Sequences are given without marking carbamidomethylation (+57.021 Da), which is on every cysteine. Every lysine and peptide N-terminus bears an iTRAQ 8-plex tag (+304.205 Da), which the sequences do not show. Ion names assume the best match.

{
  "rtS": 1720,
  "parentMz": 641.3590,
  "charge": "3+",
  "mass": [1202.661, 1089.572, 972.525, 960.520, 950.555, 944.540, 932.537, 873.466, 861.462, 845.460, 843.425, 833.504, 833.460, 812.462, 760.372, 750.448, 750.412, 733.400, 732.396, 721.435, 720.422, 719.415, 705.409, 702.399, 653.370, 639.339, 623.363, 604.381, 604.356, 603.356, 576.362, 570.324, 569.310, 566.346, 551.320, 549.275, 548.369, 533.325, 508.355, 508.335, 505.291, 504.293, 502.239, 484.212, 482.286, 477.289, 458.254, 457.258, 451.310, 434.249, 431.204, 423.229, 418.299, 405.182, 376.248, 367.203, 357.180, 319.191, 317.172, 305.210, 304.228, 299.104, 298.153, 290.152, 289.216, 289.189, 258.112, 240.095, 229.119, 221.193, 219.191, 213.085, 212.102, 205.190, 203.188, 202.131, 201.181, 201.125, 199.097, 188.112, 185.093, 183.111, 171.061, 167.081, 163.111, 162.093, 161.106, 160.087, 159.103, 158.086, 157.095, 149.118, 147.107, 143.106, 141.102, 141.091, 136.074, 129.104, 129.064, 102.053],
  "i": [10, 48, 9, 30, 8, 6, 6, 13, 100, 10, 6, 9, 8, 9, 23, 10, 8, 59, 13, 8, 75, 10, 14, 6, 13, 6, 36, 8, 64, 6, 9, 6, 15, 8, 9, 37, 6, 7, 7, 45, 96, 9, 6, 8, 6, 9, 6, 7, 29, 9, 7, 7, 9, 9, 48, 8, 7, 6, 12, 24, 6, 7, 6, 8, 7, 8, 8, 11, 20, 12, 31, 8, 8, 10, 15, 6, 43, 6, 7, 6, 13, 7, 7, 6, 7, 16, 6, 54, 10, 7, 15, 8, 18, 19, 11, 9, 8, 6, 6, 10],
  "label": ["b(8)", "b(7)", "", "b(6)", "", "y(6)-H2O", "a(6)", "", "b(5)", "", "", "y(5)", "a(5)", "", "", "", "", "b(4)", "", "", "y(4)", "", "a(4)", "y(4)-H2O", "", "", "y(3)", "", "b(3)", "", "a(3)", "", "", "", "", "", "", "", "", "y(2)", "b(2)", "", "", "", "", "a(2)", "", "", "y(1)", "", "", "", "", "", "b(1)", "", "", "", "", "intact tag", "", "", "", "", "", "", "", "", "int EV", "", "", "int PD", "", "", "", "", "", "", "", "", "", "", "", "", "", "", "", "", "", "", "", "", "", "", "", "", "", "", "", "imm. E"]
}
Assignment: AEVEQVELPDGK
Confidence: confident, 99%
Alternatives: nothing close
PTMs: only the fixed ones; Formula: C70[13C]14H140N20[15N]2O28; Calculated monoisotopic mass: 1921.0618 Da; Precursor error: -3.4 ppm; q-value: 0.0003; Organism: Mus musculus; Precursor neutral mass: 1921.055 Da

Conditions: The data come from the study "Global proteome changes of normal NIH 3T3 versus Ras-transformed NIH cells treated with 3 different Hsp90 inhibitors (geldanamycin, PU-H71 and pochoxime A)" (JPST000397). The sample derives from Mus musculus. Sample details: material: cultured fibroblast cells; time: 24 h treatment; medium: DMEM with 10% fetal bovine serum; mixed in run: normal NIH-3T3 and Ras-transformed NIH-3T3 cells treated with vehicle (DMSO), geldanamycin, PU-H71 or pochoxime A. Enzyme: trypsin. The instrument was TripleTOF 5600.